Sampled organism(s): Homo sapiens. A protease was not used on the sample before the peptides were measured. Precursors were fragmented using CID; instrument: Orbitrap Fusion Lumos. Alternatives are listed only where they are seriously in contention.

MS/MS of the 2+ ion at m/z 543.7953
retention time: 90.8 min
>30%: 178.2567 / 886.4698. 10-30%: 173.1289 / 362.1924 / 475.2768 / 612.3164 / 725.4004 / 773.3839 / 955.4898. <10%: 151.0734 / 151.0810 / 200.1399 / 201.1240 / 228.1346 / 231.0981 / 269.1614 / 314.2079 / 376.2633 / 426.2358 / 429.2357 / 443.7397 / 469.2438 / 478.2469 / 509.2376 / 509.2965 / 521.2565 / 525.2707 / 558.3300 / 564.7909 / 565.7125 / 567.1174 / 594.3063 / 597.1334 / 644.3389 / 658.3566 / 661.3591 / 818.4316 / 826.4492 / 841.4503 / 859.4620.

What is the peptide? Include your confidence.
SIIDEFLHI (0.95)

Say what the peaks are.
269.1614 (y2), 658.3566 (y5), 773.3839 (y6), 886.4698 (y7), 443.7397 (y7^2), 201.1240 (b2), 314.2079 (b3), 429.2357 (b4), 818.4316 (b7), 955.4898 (b8), 478.2469 (b8^2), 469.2438 (b8-18^2), 173.1289 (a2)
Likely also present: NIPTWLTEL, 2+, precursor 543.80. Ions: 228.1346 (b2), 362.1924 (y3), 426.2358 (b4), 475.2768 (y4), 612.3164 (b5), 661.3591 (y5), 725.4004 (b6), 826.4492 (b7), 859.4620 (y7)